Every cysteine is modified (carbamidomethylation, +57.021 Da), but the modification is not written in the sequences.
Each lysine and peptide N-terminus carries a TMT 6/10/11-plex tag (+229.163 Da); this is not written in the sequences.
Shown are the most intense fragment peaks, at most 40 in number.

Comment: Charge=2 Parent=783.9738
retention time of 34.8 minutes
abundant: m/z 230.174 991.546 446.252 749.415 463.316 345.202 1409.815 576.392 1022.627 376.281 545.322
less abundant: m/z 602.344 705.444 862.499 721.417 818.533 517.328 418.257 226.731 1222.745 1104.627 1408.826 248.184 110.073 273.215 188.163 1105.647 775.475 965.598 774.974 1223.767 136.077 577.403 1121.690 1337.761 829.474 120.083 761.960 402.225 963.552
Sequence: DTVGFLEISK [high, 99%]
Modified residues: only the fixed ones; Monoisotopic mass: 1565.9071 Da; Mass error: +16.6 ppm; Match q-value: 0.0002; From protein: (thale cress) hypothetical protein (At2g35605, A0A178VYP2); Protein positions: 90-99; Protein's organism: Arabidopsis thaliana; Order not shown by the fragments: none
Marked peaks: y1 = 376.281; y2 = 463.316; y4 = 705.444; y5 = 818.533; y6 = 965.598; y7 = 1022.627; y8 = 1121.690; y9 = 1222.745; b1 = 345.202; b2 = 446.252; b3 = 545.322; b4 = 602.344; b5 = 749.415; b6 = 862.499; b7 = 991.546; b8 = 1104.627; a2 = 418.257; a3 = 517.328; a5 = 721.417; a7 = 963.552; precursor-H2O++ = 774.974; F immonium = 120.083; whole tag = 230.174; precursor-H2O++ isotope = 775.475; b8 isotope = 1105.647; y9 isotope = 1223.767

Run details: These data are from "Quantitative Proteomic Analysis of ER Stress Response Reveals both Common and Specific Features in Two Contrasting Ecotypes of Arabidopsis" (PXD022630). The sample material stems from Arabidopsis thaliana. Protease used: trypsin. Tandem mass spectra were obtained on Q Exactive by means of HCD fragmentation.